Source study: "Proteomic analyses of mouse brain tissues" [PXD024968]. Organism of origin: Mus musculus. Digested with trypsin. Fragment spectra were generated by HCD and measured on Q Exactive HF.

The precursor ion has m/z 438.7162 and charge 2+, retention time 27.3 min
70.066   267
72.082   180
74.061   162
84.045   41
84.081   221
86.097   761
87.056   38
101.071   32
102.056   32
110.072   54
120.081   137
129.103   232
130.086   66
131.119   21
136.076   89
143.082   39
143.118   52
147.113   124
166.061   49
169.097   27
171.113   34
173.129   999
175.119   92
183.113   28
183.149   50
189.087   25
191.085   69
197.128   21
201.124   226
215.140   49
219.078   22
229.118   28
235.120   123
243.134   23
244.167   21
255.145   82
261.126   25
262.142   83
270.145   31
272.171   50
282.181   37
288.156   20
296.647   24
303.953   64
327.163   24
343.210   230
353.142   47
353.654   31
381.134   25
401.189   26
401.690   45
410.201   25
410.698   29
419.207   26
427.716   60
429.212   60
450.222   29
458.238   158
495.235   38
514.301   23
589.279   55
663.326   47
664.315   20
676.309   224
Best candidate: SLSMDAPR
Conf.: 99%
Not ruled out: nothing close
PTMs: none; Elemental formula: C35H61N11O13S; Explained intensity: 55%; Backbone bonds with an ion: 6 of 7; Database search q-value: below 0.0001; Protein match: Gamma-sarcoglycan (Sgcg, P82348); Species: Mus musculus
Peaks accounted for:
70.066   267 imm P
72.082   180 unknown
74.061   162 unknown
84.045   41 unknown
84.081   221 unknown
86.097   761 imm L/I
87.056   38 unknown
101.071   32 unknown
102.056   32 unknown
110.072   54 unknown
120.081   137 unknown
129.103   232 unknown
130.086   66 unknown
131.119   21 unknown
136.076   89 unknown
143.082   39 unknown
143.118   52 unknown
147.113   124 unknown
166.061   49 unknown
169.097   27 internal-AP
171.113   34 unknown
173.129   999 a2
175.119   92 y1
183.113   28 b2-H2O
183.149   50 unknown
189.087   25 unknown
191.085   69 internal-SM-CO
197.128   21 unknown
201.124   226 b2
215.140   49 unknown
219.078   22 internal-SM
229.118   28 unknown
235.120   123 unknown
243.134   23 unknown
244.167   21 unknown
255.145   82 y2-NH3
261.126   25 unknown
262.142   83 unknown
270.145   31 b3-H2O
272.171   50 y2
282.181   37 unknown
288.156   20 b3
296.647   24 unknown
303.953   64 unknown
327.163   24 unknown
343.210   230 y3
353.142   47 unknown
353.654   31 unknown
381.134   25 unknown
401.189   26 b4-H2O
401.690   45 unknown
410.201   25 unknown
410.698   29 unknown
419.207   26 unknown
427.716   60 unknown
429.212   60 unknown
450.222   29 unknown
458.238   158 y4
495.235   38 unknown
514.301   23 unknown
589.279   55 y5
663.326   47 unknown
664.315   20 unknown
676.309   224 y6